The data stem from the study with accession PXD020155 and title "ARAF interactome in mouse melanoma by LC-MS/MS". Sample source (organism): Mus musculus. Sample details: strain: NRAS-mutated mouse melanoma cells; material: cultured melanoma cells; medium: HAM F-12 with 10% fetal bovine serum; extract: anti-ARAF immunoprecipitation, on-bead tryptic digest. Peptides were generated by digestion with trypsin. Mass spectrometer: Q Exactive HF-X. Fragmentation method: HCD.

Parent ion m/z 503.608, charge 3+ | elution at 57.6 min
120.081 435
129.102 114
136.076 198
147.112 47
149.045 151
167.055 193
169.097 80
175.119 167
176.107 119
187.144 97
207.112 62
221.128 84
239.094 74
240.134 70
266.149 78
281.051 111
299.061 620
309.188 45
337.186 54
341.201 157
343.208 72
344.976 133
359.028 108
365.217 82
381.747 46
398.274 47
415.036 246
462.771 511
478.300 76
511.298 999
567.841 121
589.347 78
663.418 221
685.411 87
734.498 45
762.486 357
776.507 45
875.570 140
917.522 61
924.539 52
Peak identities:
F immonium 120.081
y1-H2O+ 129.102
y1+ 147.112
a2+ 221.128
y5-NH3++ 343.208
y4+ 589.347
y5-NH3+ 685.411
y7+ 917.522
Interpretation: FTETLTNIWKQK (prob. 90%)
Mods: none
Backbone bonds with an ion: 3 of 11
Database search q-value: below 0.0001
From protein: Interferon-induced very large GTPase 1 (Gvin1, Q80SU7)
Position in protein: 1988-1999
Organism: Mus musculus
Apparently also in the isolation window: LGKVPPAVIIPPAAPLSGRR, charge 4, m/z 503.07; its peaks: y1+ 175.119, b4+ 398.274, b7+ 663.418, b8+ 762.486, b9+ 875.570, y9+ 924.539